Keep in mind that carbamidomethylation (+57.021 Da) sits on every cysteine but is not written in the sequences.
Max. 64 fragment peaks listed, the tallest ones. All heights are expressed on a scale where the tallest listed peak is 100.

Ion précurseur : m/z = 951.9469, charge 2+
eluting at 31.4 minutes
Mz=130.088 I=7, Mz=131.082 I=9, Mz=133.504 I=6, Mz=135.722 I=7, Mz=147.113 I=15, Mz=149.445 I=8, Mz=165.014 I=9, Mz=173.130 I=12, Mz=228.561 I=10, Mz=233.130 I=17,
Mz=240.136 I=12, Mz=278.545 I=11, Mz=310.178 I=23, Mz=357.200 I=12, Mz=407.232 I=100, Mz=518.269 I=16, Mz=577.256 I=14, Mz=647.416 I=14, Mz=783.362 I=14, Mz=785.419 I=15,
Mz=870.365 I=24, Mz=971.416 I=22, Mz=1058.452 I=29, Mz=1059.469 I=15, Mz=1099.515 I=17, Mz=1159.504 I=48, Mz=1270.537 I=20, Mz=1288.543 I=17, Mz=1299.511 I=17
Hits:
1) GTVSTGIQTSTSSCQ(deam)PYK: highly likely, 90%
Elemental formula: C78H127N21O32S; Precursor error: +6.1 ppm; Share of listed intensity explained: 57%; Taxon: Homo sapiens
Explained peaks: 147.113 = y1, 310.178 = y2, 407.232 = y3, 870.365 = y7, 971.416 = y8, 1058.452 = y9, 1159.504 = y10, 130.088 = y1-NH3, 1270.537 = y11-NH3, 240.136 = b3-H2O, 131.082 = a2

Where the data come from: Taxonomy: Homo sapiens. Precursor fragmentation: HCD.